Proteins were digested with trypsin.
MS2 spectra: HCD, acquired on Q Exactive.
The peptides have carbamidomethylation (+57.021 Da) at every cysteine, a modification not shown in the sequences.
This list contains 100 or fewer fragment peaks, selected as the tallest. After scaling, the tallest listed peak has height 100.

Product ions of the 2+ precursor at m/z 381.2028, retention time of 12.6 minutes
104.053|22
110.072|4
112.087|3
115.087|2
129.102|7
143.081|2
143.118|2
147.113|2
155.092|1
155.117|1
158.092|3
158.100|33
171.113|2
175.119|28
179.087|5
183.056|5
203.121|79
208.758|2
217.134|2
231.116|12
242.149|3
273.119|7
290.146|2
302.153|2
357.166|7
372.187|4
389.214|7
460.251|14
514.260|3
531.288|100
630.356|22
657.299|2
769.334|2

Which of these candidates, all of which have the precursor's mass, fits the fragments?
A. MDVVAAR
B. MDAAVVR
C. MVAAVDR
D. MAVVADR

C

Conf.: 0.99
Marked peaks: 104.053 (Imm-M), 112.087 (Imm-R-NH3), 115.087 (int(AA-CO)), 143.081 (int(AA)), 143.118 (int(VA-CO)), 158.092 (y1-NH3+), 171.113 (int(VA)), 175.119 (y1+), 203.121 (a2+), 231.116 (b2+), 242.149 (int(VAA)), 273.119 (y2-NH3+), 290.146 (y2+), 302.153 (b3+), 372.187 (y3-NH3+), 389.214 (y3+), 460.251 (y4+), 514.260 (y5-NH3+), 531.288 (y5+), 630.356 (y6+)